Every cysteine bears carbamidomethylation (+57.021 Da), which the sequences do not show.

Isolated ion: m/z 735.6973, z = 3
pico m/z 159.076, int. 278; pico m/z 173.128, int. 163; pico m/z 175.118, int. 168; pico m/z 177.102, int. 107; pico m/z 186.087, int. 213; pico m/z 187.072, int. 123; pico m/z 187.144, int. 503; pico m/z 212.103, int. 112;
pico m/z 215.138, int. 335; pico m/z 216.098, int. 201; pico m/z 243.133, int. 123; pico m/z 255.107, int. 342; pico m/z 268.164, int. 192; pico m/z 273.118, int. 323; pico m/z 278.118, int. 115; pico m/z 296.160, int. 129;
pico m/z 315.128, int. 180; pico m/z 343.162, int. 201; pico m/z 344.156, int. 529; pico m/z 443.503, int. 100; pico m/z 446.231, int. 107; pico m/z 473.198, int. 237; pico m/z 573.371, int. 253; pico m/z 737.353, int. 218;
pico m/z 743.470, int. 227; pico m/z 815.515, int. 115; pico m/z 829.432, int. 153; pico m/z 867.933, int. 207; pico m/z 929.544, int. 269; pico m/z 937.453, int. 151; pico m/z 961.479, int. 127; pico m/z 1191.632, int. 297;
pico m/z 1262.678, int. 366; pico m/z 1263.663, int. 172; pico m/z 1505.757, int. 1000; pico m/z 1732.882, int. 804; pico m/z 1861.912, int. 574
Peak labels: y5 (573.37), y7 (743.47), y9 (929.54), y11 (1191.63), y12 (1262.68), y14 (1505.76), y17 (1732.88), y18 (1861.91), b2 (159.08), b3 (273.12), b4 (344.16), b5 (473.20), y16-H2O^2 (829.43), b3-H2O (255.11), internal NA (186.09), internal EG (187.07), internal TN (216.10), internal NAE (315.13), internal VDQ (343.16)
Leading candidate: GTNAEGAVDQAS(fo)FDAGIANIKK (40%)

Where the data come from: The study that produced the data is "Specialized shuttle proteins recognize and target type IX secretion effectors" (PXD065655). Species of origin: Flavobacterium johnsoniae. The sample: strain: CJ1827 (streptomycin-resistant derivative of ATCC 17061); material: cell lysate; medium: Casitone Yeast Extract (CYE); extract: anti-GFP co-immunoprecipitation after DSSO cross-linking. For digestion, trypsin was used. For these measurements the instrument was Q Exactive Plus. Fragment peaks have been charge-reduced to 1+ wherever their charge could be determined.